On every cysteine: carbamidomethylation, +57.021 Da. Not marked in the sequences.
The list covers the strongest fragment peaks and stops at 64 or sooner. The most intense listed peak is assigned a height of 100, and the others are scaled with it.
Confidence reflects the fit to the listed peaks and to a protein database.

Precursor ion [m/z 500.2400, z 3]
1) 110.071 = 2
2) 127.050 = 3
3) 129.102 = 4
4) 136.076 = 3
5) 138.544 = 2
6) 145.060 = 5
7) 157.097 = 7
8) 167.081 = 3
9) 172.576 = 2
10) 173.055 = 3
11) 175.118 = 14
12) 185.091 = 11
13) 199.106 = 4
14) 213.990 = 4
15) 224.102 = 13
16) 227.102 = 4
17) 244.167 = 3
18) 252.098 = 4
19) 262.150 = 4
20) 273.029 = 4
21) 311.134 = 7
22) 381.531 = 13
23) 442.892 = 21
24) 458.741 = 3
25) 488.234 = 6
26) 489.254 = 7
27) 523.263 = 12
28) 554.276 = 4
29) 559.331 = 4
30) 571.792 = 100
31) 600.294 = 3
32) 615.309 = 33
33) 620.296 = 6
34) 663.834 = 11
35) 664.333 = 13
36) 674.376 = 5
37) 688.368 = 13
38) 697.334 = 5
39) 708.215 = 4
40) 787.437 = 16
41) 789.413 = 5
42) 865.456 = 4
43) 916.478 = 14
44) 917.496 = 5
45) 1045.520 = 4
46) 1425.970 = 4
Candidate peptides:
#1 N(deam)GPSPEEVEQQKR	very high, 99%
Precursor mass error: -5.2 ppm
Backbone bonds with an ion: 9 of 12
Source protein: Vasodilator-stimulated phosphoprotein (VASP, P50552)
Taxon: Homo sapiens
Neutral mass: 1497.698 Da
Residues the ladder does not order: N1-G2, Q10-K12
Labelled peaks:
m/z 145.060: a2
m/z 157.097: PS-CO internal
m/z 167.081: PS-H2O internal
m/z 173.055: b2
m/z 175.118: y1
m/z 185.091: PS internal
m/z 199.106: PE-CO internal
m/z 227.102: PE internal
m/z 252.098: b3-H2O
m/z 442.892: y11^3
m/z 458.741: y7^2
m/z 523.263: y8^2
m/z 559.331: y4
m/z 571.792: y9^2
m/z 615.309: y10^2
m/z 663.834: y11^2
m/z 664.333: y11^2 M+1
m/z 688.368: y5
m/z 787.437: y6
m/z 916.478: y7
m/z 1045.520: y8

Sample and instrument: The sample derives from Homo sapiens. For these spectra the fragmentation method was HCD.